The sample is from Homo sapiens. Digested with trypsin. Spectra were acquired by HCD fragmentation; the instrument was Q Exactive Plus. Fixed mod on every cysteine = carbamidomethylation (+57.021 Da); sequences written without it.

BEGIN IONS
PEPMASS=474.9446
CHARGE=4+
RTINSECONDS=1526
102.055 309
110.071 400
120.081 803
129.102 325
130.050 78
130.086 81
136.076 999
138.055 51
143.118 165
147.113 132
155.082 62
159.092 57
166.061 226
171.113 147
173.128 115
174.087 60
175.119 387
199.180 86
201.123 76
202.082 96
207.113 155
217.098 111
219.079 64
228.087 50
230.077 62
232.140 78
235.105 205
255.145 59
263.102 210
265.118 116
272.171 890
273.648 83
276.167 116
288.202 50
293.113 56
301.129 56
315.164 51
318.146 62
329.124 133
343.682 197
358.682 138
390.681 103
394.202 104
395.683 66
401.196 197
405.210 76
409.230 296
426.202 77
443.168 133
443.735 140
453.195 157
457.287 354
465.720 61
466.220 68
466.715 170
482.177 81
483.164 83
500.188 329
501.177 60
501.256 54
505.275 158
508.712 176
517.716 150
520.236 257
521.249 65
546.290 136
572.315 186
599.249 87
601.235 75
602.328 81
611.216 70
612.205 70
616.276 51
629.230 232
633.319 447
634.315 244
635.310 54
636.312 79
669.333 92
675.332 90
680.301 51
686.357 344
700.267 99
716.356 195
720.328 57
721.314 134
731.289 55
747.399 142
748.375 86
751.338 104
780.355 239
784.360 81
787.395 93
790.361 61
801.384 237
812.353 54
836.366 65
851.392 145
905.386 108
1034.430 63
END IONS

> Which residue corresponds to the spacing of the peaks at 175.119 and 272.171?
The two peaks differ by 97.052; this matches proline (P), residue mass 97.053.

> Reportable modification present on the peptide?
Yes (formylation on the N-terminus).

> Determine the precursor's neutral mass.
Multiplying (m/z − 1.00728) by 4 gives a neutral mass of 1895.749 Da.

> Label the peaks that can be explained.
m/z 175.119: y1+
m/z 272.171: y2+
m/z 409.230: y3+
m/z 546.290: y4+
m/z 273.648: y4++
m/z 675.332: y5+
m/z 790.361: y6+
m/z 395.683: y6++
m/z 905.386: y7+
m/z 453.195: y7++
m/z 1034.430: y8+
m/z 517.716: y8++
m/z 599.249: y9++
m/z 166.061: b1+
m/z 329.124: b2+
m/z 443.168: b3+
m/z 500.188: b4+
m/z 629.230: b5+
m/z 700.267: b6+
m/z 255.145: y2-NH3+
m/z 508.712: y8-H2O++
m/z 482.177: b4-H2O+
m/z 483.164: b4-NH3+
m/z 611.216: b5-H2O+
m/z 612.205: b5-NH3+
m/z 301.129: a2+
m/z 601.235: a5+
m/z 102.055: immonium E
m/z 110.071: immonium H
m/z 136.076: immonium Y

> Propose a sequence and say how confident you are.
[Formyl]-HYNGEAYEDDEHHPR (90%)

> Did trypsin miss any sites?
Missed cleavages: none.

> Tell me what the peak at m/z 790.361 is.
The peak at m/z 790.361 is assigned to y6+, which represents the last 6 residues (DEHHPR), charge 1+.

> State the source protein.
DnaJ homolog subfamily A member 1 (DNAJA1, P31689), residues 375 to 389.